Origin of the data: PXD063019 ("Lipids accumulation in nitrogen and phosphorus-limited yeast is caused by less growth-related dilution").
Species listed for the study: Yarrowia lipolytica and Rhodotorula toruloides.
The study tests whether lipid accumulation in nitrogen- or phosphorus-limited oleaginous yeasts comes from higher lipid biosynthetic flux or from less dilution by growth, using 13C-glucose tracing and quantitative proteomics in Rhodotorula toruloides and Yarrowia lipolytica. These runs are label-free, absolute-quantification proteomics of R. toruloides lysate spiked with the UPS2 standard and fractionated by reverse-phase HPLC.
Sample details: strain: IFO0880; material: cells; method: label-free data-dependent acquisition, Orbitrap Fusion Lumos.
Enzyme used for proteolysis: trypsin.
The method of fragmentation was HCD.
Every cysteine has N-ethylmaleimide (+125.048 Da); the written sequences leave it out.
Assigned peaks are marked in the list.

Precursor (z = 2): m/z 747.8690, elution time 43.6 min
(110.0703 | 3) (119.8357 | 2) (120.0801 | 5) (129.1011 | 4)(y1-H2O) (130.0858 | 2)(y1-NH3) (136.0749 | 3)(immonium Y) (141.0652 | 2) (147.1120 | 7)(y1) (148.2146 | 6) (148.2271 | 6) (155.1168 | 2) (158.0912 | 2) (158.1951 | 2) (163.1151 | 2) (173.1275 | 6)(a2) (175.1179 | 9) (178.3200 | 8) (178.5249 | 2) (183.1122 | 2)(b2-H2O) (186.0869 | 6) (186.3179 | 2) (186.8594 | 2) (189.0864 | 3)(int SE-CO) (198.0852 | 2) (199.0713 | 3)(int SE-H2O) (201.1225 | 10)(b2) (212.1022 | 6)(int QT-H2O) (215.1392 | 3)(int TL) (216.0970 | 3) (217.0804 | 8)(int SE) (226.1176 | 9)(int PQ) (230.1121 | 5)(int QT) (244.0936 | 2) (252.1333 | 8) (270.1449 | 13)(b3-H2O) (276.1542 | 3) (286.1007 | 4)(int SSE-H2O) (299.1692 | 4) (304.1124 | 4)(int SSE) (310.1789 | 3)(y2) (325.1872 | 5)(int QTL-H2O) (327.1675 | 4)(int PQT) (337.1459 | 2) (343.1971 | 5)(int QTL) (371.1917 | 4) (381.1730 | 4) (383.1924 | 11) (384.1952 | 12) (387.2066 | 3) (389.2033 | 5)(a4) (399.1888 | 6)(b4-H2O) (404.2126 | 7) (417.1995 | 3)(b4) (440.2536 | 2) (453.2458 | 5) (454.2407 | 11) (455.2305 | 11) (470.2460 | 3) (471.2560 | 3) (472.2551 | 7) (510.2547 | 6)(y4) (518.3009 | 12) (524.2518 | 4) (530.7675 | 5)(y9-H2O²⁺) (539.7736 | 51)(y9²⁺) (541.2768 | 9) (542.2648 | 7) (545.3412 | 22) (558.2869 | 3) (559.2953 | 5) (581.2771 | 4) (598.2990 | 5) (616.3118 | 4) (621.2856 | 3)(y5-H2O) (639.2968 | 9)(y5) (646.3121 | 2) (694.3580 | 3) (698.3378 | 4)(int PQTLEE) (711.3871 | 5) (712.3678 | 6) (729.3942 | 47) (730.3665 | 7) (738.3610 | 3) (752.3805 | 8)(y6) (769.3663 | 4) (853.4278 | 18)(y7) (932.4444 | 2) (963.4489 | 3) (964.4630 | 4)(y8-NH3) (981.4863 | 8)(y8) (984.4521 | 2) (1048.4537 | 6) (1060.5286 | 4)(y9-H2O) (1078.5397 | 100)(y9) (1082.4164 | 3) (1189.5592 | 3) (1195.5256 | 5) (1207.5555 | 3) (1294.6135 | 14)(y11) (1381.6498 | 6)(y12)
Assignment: LSSEPQTLEEAYK - strong / ISSEPQTLEEAYK - very weak
Mods: none; Monoisotopic mass: 1493.7250 Da; Precursor error: -1.0 ppm; Cleavages seen: 10 of 12